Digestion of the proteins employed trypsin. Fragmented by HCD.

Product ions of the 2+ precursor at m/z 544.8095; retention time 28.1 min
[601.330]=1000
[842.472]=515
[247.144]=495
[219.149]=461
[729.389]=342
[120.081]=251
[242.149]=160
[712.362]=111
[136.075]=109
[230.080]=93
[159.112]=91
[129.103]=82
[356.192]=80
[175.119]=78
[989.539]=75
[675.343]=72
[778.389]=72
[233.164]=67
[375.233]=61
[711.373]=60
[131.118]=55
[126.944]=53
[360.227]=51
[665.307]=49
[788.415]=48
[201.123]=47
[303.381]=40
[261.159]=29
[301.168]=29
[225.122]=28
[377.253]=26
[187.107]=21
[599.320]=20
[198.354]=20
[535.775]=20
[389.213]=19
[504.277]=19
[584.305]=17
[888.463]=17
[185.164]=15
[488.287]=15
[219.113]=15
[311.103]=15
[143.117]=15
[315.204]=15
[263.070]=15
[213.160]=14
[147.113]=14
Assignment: VFIQPETVR [moderate]; or VFLQPETVR [very weak]
Leucine and isoleucine cannot be told apart here.
Peaks accounted for for the leading candidate: 601.330 y5 | 842.472 y7 | 247.144 b2 | 219.149 a2 | 729.389 y6 | 120.081 imm F | 242.149 int IQ | 712.362 y6-NH3 | 356.192 y6-H2O++ | 175.119 y1 | 989.539 y8 | 233.164 int FI-CO | 375.233 y3 | 711.373 y6-H2O | 360.227 b3 | 201.123 int TV | 261.159 int FI | 301.168 y5++ | 504.277 y4 | 584.305 y5-NH3 | 488.287 b4